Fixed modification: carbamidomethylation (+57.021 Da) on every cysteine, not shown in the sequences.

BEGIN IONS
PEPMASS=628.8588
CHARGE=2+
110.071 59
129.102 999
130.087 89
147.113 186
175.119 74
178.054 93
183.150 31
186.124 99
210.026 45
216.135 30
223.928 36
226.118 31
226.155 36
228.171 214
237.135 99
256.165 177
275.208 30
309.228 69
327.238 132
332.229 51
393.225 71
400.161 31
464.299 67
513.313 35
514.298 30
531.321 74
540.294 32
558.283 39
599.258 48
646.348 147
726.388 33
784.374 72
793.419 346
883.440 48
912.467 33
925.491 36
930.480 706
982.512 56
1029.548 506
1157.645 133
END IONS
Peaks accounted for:
Imm-H: 110.071
y1-18: 129.102
y1-17: 130.087
y1: 147.113
internal GK: 186.124
b2: 228.171
internal VH: 237.135
y2: 275.208
b3-18: 309.228
b3: 327.238
y3: 332.229
internal HFD: 400.161
b4: 464.299
y5-17: 514.298
y5: 531.321
y6: 646.348
b6: 726.388
y7: 793.419
y8-18: 912.467
b8: 925.491
y8: 930.480
b9: 982.512
y9: 1029.548
y10: 1157.645
Rank 1: VKVHFDQAGKK (prob. 99%)
Modifications: none
Formula: C57H93N17O15
Calculated mass: 1255.7037 Da
Mass error: -0.5 ppm
Backbone bonds with an ion: 9 of 10
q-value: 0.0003
Measured neutral mass: 1255.703 Da

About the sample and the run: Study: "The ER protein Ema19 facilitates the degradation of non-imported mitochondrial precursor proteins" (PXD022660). Organisms in this study: Chlamydomonas reinhardtii and Saccharomyces cerevisiae. Yeast grown in full glucose medium, glass-bead lysis, GFP-Trap pull-down, on-bead trypsin digest, C18 stage tips; 30 cm C18 column, 90 min gradient, Q Exactive HF, data-dependent top15 HCD. Sample conditions: material: cell lysate; medium: full medium with 2% glucose; extract: GFP-Trap co-immunoprecipitation, on-bead tryptic digest. Protein cleavage by trypsin. Data were collected on Q Exactive HF. Peaks come from MaxQuant's processed lists, in which most multiply charged fragments are given as 1+.